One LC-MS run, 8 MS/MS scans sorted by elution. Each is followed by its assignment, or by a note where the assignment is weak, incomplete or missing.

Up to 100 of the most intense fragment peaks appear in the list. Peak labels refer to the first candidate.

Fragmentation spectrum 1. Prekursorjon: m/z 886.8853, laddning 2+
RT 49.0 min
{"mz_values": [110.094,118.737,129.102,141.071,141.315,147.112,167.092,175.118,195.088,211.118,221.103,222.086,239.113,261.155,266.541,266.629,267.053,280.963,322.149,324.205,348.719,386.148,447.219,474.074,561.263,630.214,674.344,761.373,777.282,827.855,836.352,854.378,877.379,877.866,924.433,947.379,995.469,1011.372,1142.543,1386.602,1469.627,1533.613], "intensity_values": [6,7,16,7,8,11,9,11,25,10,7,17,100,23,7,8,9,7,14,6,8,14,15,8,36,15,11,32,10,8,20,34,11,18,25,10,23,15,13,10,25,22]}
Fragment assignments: 147.11: y1; 261.16: y2; 447.22: y4; 561.26: y5; 674.34: y6; 761.37: y7; 924.43: y8; 995.47: y9; 1142.54: y10; 1386.60: y12; 239.11: b2; 386.15: b3; 630.21: b5; 777.28: b6; 1011.37: b8; 129.10: y1-H2O; 221.10: b2-H2O; 322.15: b3-CH4SO; 947.38: b8-CH4SO; 211.12: a2; 854.38: precursor-CH4SO 2+; 877.38: precursor-H2O 2+; 877.87: precursor-NH3 2+
Interpretation: THM[Oxidation]DEFAYSINGENK via the M+1 peak (prob. 0.99)
Bond coverage: 11 of 14 | Residues the ladder does not order: T1-H2, D4-E5, G12-E13

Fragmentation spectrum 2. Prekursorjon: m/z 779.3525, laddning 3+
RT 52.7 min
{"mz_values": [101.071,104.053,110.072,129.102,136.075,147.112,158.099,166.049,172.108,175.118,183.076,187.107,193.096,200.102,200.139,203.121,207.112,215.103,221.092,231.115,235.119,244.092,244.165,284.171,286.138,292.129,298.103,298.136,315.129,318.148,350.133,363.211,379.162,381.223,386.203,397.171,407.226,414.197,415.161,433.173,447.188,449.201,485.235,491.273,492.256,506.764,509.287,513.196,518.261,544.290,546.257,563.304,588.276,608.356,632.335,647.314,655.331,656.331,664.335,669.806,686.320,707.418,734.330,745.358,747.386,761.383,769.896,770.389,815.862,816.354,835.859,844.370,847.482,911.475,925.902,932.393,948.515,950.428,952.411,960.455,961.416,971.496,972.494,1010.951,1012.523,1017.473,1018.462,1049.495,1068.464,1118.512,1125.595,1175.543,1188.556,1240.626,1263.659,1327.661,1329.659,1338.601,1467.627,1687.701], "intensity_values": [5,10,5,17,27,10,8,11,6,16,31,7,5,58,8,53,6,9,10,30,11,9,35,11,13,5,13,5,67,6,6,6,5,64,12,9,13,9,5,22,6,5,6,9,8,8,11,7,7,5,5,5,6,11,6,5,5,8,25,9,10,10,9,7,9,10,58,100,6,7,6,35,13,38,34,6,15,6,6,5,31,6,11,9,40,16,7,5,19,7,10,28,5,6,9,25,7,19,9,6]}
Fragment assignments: 147.11: y1; 244.17: y2; 407.23: y3; 544.29: y4; 745.36: y6; 960.46: y8; 1017.47: y9; 1118.51: y10; 1175.54: y11; 588.28: y11 2+; 1338.60: y12; 669.81: y12 2+; 1467.63: y13; 734.33: y13 2+; 815.86: y14 2+; 844.37: y15 2+; 925.90: y16 2+; 961.42: y17 2+; 1010.95: y18 2+; 1068.46: y19 2+; 200.10: b2; 315.13: b3; 414.20: b4; 485.24: b5; 129.10: y1-H2O; 835.86: y15-NH3 2+; 952.41: y17-H2O 2+; 183.08: b2-NH3; 298.10: b3-NH3; 397.17: b4-NH3; 172.11: a2; 386.20: a4; 286.14: int DVA; 292.13: int AYG; 350.13: int GYE; 379.16: int YGTG; 449.20: int DVAY; 513.20: int YGYE; 101.07: imm Q; 110.07: imm H; 136.08: imm Y
Interpretation: AQDVAYGYEYGTGSQSNHYPK via the M+1 peak (prob. 0.90)
Bond coverage: 17 of 20 | Residues the ladder does not order: A1-Q2, S14-Q15, S16-N17

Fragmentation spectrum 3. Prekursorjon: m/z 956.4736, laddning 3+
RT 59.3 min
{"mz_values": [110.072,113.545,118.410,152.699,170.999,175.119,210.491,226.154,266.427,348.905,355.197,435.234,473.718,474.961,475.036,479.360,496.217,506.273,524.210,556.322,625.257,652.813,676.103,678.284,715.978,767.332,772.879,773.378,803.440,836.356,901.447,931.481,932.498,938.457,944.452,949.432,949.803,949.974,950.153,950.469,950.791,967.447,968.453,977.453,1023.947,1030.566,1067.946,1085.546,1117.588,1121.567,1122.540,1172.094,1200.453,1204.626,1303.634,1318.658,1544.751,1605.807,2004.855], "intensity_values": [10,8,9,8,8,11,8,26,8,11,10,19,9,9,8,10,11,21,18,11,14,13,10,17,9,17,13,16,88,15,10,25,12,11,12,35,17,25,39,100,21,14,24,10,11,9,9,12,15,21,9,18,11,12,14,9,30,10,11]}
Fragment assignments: 175.12: y1; 435.23: y3; 506.27: y4; 803.44: y7; 1030.57: y9; 1117.59: y10; 1204.63: y11; 1318.66: y12; 1544.75: y14; 772.88: y14 2+; 901.45: y16 2+; 949.97: y17 2+; 1085.55: y20 2+; 524.21: b5; 625.26: b6; 767.33: b8; 967.45: b10; 678.28: b7-H2O; 836.36: b9-H2O; 949.43: b10-H2O; 1303.63: b13-H2O; 652.81: b13-NH3 2+; 1122.54: b22-NH3 2+; 496.22: a5; 949.80: precursor-H2O 3+; 226.15: int PK; 355.20: int PKE; 110.07: imm H; 773.38: y14 2+ iso1; 950.47: y17 2+ iso1; 968.45: b10 iso1
Interpretation: EADAHTAASLPKEPENSSVQPTVAPYR via the M+2 peak (prob. 0.50) / EADAHTAASLPKEPEN[Deamidated]SSVQPTVAPYR via the M+1 peak (prob. 0.45)
The 1 Da shift has two readings: isotope or deamidation.

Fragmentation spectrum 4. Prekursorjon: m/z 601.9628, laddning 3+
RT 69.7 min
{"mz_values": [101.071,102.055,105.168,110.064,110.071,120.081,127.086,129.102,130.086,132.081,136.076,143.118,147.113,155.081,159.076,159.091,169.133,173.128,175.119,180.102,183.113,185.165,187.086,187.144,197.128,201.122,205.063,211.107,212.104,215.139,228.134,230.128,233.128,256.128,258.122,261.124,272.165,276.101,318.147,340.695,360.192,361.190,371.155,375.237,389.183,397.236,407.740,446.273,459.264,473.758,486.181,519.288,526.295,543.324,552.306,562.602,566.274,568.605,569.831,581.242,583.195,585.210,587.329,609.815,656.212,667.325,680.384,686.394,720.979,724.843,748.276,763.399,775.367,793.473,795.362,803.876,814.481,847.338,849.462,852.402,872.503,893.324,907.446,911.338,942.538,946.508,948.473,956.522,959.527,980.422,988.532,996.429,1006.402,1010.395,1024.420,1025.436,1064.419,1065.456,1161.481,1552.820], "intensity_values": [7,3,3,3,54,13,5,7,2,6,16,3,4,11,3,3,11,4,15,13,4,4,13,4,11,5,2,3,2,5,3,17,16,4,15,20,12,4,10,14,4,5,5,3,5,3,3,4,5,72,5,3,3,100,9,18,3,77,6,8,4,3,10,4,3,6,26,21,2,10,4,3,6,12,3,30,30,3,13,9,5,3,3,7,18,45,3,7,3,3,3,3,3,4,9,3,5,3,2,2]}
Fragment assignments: 175.12: y1; 375.24: y3; 446.27: y4; 543.32: y5; 272.17: y5 2+; 680.38: y6; 340.70: y6 2+; 793.47: y7; 397.24: y7 2+; 956.52: y8; 552.31: y9 2+; 609.82: y10 2+; 667.33: y11 2+; 724.84: y12 2+; 775.37: y13 2+; 803.88: y14 2+; 852.40: y15 2+; 568.61: y15 3+; 197.13: b2; 847.34: b8; 1010.40: b9; 526.30: y5-NH3; 795.36: y14-NH3 2+; 169.13: a2; 256.13: int PGT; 371.16: int PGTD; 486.18: int PGTDD; 110.07: imm H; 120.08: imm F; 136.08: imm Y
Interpretation: VPGTDDDFYLHPATVR via the M+1 peak (prob. 0.99)
Bond coverage: 14 of 15 | Residues the ladder does not order: T14-V15

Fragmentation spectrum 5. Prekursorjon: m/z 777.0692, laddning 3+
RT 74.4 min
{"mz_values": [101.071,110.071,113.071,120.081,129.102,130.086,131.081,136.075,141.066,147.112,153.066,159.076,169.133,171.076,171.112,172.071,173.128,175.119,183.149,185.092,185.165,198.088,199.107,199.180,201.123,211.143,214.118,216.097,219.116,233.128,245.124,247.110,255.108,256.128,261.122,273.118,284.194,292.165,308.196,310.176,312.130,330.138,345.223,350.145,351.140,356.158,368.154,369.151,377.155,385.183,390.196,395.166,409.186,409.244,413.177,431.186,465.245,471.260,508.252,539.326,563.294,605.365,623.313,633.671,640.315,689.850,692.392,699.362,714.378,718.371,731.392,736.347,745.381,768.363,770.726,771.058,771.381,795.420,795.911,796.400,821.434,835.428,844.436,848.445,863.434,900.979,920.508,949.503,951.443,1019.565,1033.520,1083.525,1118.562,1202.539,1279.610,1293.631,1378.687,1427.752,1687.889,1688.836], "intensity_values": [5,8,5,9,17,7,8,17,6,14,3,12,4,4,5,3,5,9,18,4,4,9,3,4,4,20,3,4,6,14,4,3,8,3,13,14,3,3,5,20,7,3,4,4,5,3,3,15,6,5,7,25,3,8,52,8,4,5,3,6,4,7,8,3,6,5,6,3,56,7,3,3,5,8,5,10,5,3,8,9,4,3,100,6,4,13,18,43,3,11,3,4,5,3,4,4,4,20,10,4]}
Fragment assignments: 147.11: y1; 310.18: y2; 409.24: y3; 605.37: y5; 692.39: y6; 821.43: y7; 920.51: y8; 1019.57: y9; 1427.75: y13; 714.38: y13 2+; 795.91: y14 2+; 844.44: y15 2+; 900.98: y16 2+; 949.50: y17 2+; 159.08: b2; 216.10: b3; 273.12: b4; 330.14: b5; 431.19: b6; 129.10: y1-H2O; 130.09: y1-NH3; 292.17: y2-H2O; 835.43: y15-H2O 2+; 141.07: b2-H2O; 198.09: b3-H2O; 255.11: b4-H2O; 312.13: b5-H2O; 413.18: b6-H2O; 623.31: b8-H2O; 745.38: b16-H2O 2+; 131.08: a2; 245.12: a4; 770.73: precursor-H2O 3+; 771.06: precursor-NH3 3+; 171.11: int TP-CO; 172.07: int GGG; 183.15: int PL-CO; 185.09: int PS; 199.11: int TP; 211.14: int PL; 233.13: int PY-CO; 256.13: int GTP; 261.12: int PY; 308.20: int PLP; 465.25: int HVVE; 471.26: int PLPY; 508.25: int PSSHV; 110.07: imm H; 136.08: imm Y
Interpretation: GTGGGTPLPYPSSHVVESPVVYK via the M+1 peak (prob. 0.99)
Bond coverage: 17 of 22 | Residues the ladder does not order: G1-T2, P11-H14, P19-V20

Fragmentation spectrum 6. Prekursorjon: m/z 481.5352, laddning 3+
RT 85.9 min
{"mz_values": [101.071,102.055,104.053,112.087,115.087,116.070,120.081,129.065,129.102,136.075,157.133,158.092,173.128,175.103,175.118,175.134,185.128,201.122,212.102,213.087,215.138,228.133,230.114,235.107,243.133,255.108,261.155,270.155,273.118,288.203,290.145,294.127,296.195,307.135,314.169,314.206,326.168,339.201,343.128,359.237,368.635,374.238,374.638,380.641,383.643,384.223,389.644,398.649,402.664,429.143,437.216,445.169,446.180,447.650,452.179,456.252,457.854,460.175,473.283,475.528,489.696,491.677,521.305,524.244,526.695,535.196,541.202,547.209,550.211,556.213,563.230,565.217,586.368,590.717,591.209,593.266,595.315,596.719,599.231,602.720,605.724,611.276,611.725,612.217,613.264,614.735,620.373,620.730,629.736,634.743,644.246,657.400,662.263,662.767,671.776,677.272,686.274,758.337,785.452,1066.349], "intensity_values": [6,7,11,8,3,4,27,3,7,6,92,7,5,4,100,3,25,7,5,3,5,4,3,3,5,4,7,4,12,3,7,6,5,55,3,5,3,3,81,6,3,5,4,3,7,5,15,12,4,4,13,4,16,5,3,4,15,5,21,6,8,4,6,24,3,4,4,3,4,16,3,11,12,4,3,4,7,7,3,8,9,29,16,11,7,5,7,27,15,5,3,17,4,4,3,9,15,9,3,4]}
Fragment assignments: 175.12: y1; 290.15: y2; 437.22: y3; 524.24: y4; 611.28: y5; 758.34: y6; 491.68: y8 2+; 565.22: y9 2+; 629.74: y10 2+; 686.27: y11 2+; 457.85: y11 3+; 185.13: b2; 314.17: b3; 158.09: y1-NH3; 273.12: y2-NH3; 593.27: y5-H2O; 447.65: y7-NH3 2+; 556.21: y9-H2O 2+; 620.73: y10-H2O 2+; 677.27: y11-H2O 2+; 157.13: a2; 475.53: precursor-H2O 3+; 215.14: int LE-CO; 235.11: int FS; 243.13: int LE; 102.06: imm E; 112.09: imm R-NH3; 120.08: imm F
Interpretation: ALEFADFSSFDR plus a calcium ion in place of two protons (+37.947 Da), site not determined (prob. 0.90)

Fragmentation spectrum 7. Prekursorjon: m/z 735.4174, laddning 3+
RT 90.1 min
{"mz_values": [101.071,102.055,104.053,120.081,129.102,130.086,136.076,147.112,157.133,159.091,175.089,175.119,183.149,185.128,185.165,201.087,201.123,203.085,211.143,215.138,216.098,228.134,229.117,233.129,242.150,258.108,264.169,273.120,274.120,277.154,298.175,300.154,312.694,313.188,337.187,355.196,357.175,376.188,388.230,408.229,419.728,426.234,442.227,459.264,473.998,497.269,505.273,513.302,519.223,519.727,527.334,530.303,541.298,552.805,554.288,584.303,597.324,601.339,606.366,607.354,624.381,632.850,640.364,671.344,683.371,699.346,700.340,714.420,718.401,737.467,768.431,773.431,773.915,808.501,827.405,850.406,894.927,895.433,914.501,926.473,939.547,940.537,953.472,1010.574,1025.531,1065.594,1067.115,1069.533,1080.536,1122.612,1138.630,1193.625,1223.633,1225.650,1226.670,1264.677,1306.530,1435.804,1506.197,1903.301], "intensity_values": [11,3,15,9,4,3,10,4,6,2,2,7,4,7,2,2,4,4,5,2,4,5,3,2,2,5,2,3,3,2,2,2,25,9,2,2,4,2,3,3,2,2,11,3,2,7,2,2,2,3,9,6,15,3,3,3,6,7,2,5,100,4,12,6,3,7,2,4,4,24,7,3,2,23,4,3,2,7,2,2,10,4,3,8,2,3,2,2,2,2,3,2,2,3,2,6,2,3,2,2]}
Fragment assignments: 175.12: y1; 527.33: y5; 264.17: y5 2+; 624.38: y6; 312.69: y6 2+; 737.47: y7; 808.50: y8; 939.55: y9; 1010.57: y10; 1138.63: y12; 1225.65: y13; 1435.80: y15; 718.40: y15 2+; 185.13: b2; 313.19: b3; 442.23: b4; 541.30: b5; 640.36: b6; 768.43: b7; 1065.59: b10; 1122.61: b11; 1264.68: b13; 607.35: y6-NH3; 773.43: y16-H2O 2+; 773.92: y16-NH3 2+; 157.13: a2; 513.30: a5; 175.09: int AM-CO; 183.15: int PL-CO; 201.12: int LS; 203.09: int AM; 211.14: int PL; 216.10: int SGA; 228.13: int VQ; 229.12: int EV; 242.15: int LQ; 258.11: int QE; 274.12: int AAM; 298.18: int PLS; 337.19: int PPAA; 355.20: int PLSG; 357.18: int QEV; 426.23: int QPLS; 497.27: int PLSGAA; 101.07: imm Q; 102.06: imm E; 104.05: imm M
Interpretation: ALQEVVQPLSGAAMALPPAALR via the M+1 peak (prob. 0.99)
Bond coverage: 16 of 21 | Residues the ladder does not order: A1-L2, P8-L9, P18-L21

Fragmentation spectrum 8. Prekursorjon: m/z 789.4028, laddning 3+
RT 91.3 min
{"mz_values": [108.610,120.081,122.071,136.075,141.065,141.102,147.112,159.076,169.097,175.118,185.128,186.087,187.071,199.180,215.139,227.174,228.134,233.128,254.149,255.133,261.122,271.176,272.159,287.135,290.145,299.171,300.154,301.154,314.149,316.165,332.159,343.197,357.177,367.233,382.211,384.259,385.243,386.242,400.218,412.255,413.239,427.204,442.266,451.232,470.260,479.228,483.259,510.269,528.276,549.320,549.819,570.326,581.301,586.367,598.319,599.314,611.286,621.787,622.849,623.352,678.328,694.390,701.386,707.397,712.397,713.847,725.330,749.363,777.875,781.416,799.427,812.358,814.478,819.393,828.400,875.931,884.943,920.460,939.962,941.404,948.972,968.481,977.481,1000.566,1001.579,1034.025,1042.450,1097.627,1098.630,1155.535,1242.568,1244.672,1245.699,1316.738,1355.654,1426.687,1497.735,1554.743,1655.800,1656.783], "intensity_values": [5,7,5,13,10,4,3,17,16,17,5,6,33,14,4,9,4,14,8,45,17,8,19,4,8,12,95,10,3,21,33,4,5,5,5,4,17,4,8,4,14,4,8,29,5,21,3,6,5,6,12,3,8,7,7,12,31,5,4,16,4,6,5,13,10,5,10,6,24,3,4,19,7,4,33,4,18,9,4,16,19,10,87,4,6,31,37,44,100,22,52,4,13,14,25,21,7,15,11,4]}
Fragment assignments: 175.12: y1; 290.15: y2; 427.20: y3; 611.29: y5; 725.33: y6; 812.36: y7; 941.40: y8; 1042.45: y9; 1155.54: y10; 1242.57: y11; 621.79: y11 2+; 1355.65: y12; 678.33: y12 2+; 1426.69: y13; 713.85: y13 2+; 1497.74: y14; 749.36: y14 2+; 1554.74: y15; 777.88: y15 2+; 1655.80: y16; 828.40: y16 2+; 884.94: y17 2+; 920.46: y18 2+; 948.97: y19 2+; 977.48: y20 2+; 1034.03: y21 2+; 187.07: b2; 300.15: b3; 413.24: b4; 470.26: b5; 598.32: b7; 819.39: y16-H2O 2+; 875.93: y17-H2O 2+; 939.96: y19-H2O 2+; 968.48: y20-H2O 2+; 159.08: a2; 272.16: a3; 385.24: a4; 442.27: a5; 570.33: a7; 185.13: int AL; 186.09: int GGA; 199.18: int LL-CO; 215.14: int LT; 227.17: int LL; 228.13: int LGG; 299.17: int LGGA; 343.20: int GALT
Interpretation: N[Deamidated]ALLGGALTGAALSLTESNPSHDR (prob. 0.95)
Bond coverage: 21 of 23 | Residues the ladder does not order: N1-A2, P20-S21

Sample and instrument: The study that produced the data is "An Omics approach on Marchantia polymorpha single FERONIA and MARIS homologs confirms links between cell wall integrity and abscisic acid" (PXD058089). The sample derives from Marchantia polymorpha. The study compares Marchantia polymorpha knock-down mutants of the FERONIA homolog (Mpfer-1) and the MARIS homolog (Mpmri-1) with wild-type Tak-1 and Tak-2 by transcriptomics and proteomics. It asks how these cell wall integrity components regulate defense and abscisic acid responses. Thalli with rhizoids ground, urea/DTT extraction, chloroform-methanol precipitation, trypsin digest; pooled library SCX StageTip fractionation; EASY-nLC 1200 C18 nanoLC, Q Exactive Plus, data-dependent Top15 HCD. Recorded for this sample: run type: fraction series; material: thallus with rhizoids; pooled conditions: Tak-1, Tak-2, Mpfer-1, Mpmri-1; extract: strong cation exchange fractionation; fraction: SCX fraction 7. Protease used: trypsin. These are HCD spectra acquired on Q Exactive Plus.